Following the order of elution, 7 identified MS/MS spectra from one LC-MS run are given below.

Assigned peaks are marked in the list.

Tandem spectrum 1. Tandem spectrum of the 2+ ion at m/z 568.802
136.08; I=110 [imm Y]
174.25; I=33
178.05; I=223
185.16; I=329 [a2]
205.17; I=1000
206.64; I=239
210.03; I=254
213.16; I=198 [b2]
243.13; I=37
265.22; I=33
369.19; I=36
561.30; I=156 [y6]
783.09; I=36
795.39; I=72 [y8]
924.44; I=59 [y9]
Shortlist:
  VLEAYGSQAAK 90%
Intensity explained: 33%

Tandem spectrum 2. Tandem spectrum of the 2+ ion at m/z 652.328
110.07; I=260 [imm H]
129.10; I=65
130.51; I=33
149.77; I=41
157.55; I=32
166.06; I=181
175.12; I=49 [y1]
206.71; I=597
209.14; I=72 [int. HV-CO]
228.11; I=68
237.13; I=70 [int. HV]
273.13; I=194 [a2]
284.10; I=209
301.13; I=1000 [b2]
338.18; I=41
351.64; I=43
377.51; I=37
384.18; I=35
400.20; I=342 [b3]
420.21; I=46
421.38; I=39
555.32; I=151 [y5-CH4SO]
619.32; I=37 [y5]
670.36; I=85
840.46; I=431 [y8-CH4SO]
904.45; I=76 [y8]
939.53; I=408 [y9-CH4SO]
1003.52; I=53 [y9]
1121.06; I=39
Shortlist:
  YHVAVDISPM[Oxidation]R 90%
Intensity explained: 66%

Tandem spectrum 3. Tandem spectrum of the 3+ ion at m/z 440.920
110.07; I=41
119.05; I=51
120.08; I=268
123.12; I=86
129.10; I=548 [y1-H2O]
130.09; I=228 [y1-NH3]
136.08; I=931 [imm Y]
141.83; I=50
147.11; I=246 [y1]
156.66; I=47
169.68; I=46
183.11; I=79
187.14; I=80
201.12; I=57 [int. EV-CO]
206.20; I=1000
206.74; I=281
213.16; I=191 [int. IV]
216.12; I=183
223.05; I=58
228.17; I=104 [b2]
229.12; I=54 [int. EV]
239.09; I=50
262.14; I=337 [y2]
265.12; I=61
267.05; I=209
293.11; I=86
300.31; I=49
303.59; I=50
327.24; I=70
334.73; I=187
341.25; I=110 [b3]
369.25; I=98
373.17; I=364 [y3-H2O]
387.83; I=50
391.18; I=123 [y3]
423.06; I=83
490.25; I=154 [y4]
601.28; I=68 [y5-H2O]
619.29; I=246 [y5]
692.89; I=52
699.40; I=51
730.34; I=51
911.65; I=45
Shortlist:
  VKIVVYEVEDK 99%
Intensity explained: 52%

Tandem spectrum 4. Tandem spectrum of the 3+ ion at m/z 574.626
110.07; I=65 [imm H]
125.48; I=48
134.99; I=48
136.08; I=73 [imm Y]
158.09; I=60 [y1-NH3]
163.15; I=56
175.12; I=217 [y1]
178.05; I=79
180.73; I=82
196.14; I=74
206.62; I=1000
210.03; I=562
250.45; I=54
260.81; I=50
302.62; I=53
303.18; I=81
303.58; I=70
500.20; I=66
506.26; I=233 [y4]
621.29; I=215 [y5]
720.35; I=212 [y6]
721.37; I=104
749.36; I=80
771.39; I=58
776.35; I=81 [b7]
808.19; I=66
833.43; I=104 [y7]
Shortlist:
  IPGTDEYLIVDGHHR 90%
Intensity explained: 32%

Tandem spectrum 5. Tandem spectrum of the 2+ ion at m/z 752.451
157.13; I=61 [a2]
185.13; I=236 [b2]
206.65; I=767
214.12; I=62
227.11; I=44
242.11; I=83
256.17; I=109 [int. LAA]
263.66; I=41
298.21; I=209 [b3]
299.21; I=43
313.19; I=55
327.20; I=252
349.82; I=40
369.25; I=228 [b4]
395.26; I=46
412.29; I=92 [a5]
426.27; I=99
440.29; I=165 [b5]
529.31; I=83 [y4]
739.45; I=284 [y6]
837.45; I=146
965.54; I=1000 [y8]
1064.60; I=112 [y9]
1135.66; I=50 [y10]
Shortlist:
  ALLAAVPEPIPERK 99%
Intensity explained: 61%

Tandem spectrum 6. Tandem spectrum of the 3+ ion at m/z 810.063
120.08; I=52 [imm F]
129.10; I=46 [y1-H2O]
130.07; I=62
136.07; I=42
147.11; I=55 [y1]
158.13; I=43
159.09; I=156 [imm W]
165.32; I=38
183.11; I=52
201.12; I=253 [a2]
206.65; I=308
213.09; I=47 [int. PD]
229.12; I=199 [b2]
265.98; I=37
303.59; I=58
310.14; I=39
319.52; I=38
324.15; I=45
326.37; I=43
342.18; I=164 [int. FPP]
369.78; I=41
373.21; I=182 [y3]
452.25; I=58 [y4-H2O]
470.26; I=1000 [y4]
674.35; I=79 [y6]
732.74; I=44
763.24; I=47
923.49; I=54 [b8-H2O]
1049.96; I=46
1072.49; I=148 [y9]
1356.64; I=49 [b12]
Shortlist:
  EVLIKDENAETNPDWGFPPEK 90%
Intensity explained: 72%

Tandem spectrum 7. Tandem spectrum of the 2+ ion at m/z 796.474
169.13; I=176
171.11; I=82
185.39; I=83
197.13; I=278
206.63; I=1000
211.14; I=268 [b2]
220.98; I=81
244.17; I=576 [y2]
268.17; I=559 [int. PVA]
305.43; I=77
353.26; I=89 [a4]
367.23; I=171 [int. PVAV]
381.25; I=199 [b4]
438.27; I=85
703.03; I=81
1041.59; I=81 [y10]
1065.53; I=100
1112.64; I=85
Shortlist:
  IPVAVAGGLNLETIPK 90%
Intensity explained: 48%

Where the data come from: Biological source: Pyrococcus furiosus. His-tag pulldown on MagneHis beads from lysed cells, acetone precipitation, SDS-PAGE with 23 gel slices, in-gel trypsin digestion, C18 nanoLC, Q Exactive HF DDA Top30; Mascot-merged results per lane. The protease used was trypsin. The mass spectrometer used for acquisition was Q Exactive HF.